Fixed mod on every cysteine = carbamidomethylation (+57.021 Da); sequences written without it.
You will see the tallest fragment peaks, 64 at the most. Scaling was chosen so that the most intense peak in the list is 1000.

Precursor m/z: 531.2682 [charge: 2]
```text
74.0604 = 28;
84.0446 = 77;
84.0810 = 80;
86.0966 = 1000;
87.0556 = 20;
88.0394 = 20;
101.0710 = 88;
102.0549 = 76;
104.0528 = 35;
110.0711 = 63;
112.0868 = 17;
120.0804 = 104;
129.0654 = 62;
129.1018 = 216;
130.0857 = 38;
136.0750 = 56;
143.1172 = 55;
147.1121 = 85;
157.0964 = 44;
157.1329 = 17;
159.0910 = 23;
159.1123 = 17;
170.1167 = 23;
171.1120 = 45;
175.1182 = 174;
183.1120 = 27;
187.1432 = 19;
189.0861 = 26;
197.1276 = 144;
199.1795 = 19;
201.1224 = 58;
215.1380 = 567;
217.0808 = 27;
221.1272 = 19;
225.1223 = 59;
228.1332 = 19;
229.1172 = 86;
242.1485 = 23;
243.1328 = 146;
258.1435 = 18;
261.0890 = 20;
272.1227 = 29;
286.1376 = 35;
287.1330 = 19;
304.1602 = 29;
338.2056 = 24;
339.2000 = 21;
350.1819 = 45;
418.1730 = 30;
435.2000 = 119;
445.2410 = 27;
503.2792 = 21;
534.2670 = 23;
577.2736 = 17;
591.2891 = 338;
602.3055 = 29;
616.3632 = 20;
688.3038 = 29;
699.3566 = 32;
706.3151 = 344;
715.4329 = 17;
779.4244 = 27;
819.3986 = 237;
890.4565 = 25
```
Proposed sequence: EIIDGVMER (very strong)
Modified residues: none; Share of listed intensity explained: 73%; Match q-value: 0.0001; From protein: Tubulin alpha chain (tuba5, A0A671U7Z7); Precursor neutral mass: 1060.522 Da
Interpreted peaks:
```text
74.0604 = 28 (unassigned);
84.0446 = 77 (Imm-E-H2O);
84.0810 = 80 (unassigned);
86.0966 = 1000 (Imm-L/I);
87.0556 = 20 (unassigned);
88.0394 = 20 (Imm-D);
101.0710 = 88 (unassigned);
102.0549 = 76 (a1);
104.0528 = 35 (Imm-M);
110.0711 = 63 (unassigned);
112.0868 = 17 (Imm-R-NH3);
120.0804 = 104 (unassigned);
129.0654 = 62 (unassigned);
129.1018 = 216 (GV-CO internal);
130.0857 = 38 (unassigned);
136.0750 = 56 (unassigned);
143.1172 = 55 (unassigned);
147.1121 = 85 (unassigned);
157.0964 = 44 (GV internal);
157.1329 = 17 (unassigned);
159.0910 = 23 (unassigned);
159.1123 = 17 (unassigned);
170.1167 = 23 (unassigned);
171.1120 = 45 (unassigned);
175.1182 = 174 (y1);
183.1120 = 27 (unassigned);
187.1432 = 19 (unassigned);
189.0861 = 26 (unassigned);
197.1276 = 144 (unassigned);
199.1795 = 19 (unassigned);
201.1224 = 58 (ID-CO internal);
215.1380 = 567 (a2);
217.0808 = 27 (unassigned);
221.1272 = 19 (unassigned);
225.1223 = 59 (b2-H2O);
228.1332 = 19 (unassigned);
229.1172 = 86 (ID internal);
242.1485 = 23 (unassigned);
243.1328 = 146 (b2);
258.1435 = 18 (unassigned);
261.0890 = 20 (ME internal);
272.1227 = 29 (DGV internal);
286.1376 = 35 (IDG internal);
287.1330 = 19 (y2-NH3);
304.1602 = 29 (y2);
338.2056 = 24 (b3-H2O);
339.2000 = 21 (unassigned);
350.1819 = 45 (unassigned);
418.1730 = 30 (y3-NH3);
435.2000 = 119 (y3);
445.2410 = 27 (unassigned);
503.2792 = 21 (unassigned);
534.2670 = 23 (y4);
577.2736 = 17 (unassigned);
591.2891 = 338 (y5);
602.3055 = 29 (unassigned);
616.3632 = 20 (unassigned);
688.3038 = 29 (y6-H2O);
699.3566 = 32 (unassigned);
706.3151 = 344 (y6);
715.4329 = 17 (unassigned);
779.4244 = 27 (unassigned);
819.3986 = 237 (y7);
890.4565 = 25 (unassigned)
```

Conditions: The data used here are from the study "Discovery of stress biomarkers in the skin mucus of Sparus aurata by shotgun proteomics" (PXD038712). Species of origin: Sparus aurata. Enzyme used for proteolysis: trypsin. Run on Q Exactive.